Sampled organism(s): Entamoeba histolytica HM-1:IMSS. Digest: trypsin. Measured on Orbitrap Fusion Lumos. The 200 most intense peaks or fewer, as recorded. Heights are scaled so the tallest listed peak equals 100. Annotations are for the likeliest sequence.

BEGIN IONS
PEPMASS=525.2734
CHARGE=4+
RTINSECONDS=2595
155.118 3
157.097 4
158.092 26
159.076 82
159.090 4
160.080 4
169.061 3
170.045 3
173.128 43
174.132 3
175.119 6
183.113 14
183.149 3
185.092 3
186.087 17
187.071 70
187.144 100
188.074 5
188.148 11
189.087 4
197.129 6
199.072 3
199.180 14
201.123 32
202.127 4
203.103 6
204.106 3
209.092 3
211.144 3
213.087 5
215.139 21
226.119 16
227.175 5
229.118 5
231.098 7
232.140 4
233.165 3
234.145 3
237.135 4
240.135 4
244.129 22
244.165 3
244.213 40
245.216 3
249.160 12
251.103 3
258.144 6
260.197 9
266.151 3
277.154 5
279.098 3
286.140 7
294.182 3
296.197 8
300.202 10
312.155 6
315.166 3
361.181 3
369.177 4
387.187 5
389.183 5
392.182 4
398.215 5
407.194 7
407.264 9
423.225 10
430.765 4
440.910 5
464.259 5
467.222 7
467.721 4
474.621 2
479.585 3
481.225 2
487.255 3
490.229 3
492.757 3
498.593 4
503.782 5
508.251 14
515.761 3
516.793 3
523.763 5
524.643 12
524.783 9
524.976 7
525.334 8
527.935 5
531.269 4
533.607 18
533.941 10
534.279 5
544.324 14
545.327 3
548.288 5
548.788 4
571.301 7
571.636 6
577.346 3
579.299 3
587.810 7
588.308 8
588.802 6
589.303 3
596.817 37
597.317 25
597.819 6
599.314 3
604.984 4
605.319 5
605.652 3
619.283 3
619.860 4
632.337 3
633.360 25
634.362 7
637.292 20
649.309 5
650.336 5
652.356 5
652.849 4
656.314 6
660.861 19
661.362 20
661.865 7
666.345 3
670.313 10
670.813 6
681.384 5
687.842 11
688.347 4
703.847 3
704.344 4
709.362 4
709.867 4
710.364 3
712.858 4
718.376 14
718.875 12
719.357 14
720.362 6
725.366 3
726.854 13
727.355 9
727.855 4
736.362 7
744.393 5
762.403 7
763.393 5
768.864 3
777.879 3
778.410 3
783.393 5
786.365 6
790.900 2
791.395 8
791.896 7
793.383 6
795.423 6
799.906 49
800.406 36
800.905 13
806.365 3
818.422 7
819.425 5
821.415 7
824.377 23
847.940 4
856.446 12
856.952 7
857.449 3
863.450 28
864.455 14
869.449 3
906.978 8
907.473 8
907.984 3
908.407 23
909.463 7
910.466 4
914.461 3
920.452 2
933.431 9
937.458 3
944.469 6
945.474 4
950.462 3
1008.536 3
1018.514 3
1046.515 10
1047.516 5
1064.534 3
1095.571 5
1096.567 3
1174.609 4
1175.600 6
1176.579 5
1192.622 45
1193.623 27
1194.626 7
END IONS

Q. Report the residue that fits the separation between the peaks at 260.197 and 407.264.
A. The separation is 147.067, consistent with phenylalanine (F) at residue mass 147.068.

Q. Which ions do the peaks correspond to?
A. 159.08: a2; 187.07: b2; 799.91: y13++; 1192.62: y10; 596.82: y10++; 800.41: y13++ isotope; 1193.62: y10 isotope; 597.32: y10++ isotope; 661.36: y11++ isotope; 660.86: y11++; 533.61: y13+++; 718.38: y12++; 544.32: y4; 800.91: y13++ 2nd isotope; 856.45: y14++; 718.88: y12++ isotope; 533.94: y13+++ isotope; 260.20: y2; 407.26: y3; 791.40: y13-NH3++; 906.98: y15++; 588.31: y10-H2O++ isotope; 907.47: y15++ isotope; 791.90: y13-NH3++ isotope; 909.46: y7; 286.14: b3; 571.30: y14+++; 1194.63: y10 2nd isotope; 856.95: y14++ isotope; 407.19: int. YDK; 661.87: y11++ 2nd isotope; 587.81: y10-H2O++; 571.64: y14+++ isotope; 1175.60: y10-NH3; 795.42: y6; 258.14: a3; 597.82: y10++ 2nd isotope; 534.28: y13+++ 2nd isotope; 548.29: y9++; 398.22: y6++; 649.31: int. PSVNNH; 605.32: y15+++ isotope; 188.07: b2 isotope; 387.19: b4; 1095.57: y9; 681.38: y5; 440.91: y11+++; 847.94: y14-NH3++; 604.98: y15+++; 910.47: y7 isotope; 392.18: int. IYD; 709.87: y12-NH3++; 160.08: a2 isotope; 548.79: y9++ isotope; 369.18: b4-H2O; 1174.61: y10-H2O; 710.36: y12-NH3++ isotope; 1008.54: y8; 605.65: y15+++ 2nd isotope; 1096.57: y9 isotope; 857.45: y14++ 2nd isotope; 169.06: b2-H2O; 777.88: b14++; 545.33: y4 isotope; 790.90: y13-H2O++

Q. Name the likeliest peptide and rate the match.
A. GEVTIYDKPSVNNHHFIK
Est. probability: 99%
Apparently also in the isolation window: NATEPIFEK (2+, m/z 524.77): 186.09: b2; 423.23: y3; 633.36: y5; 762.40: y6; 863.45: y7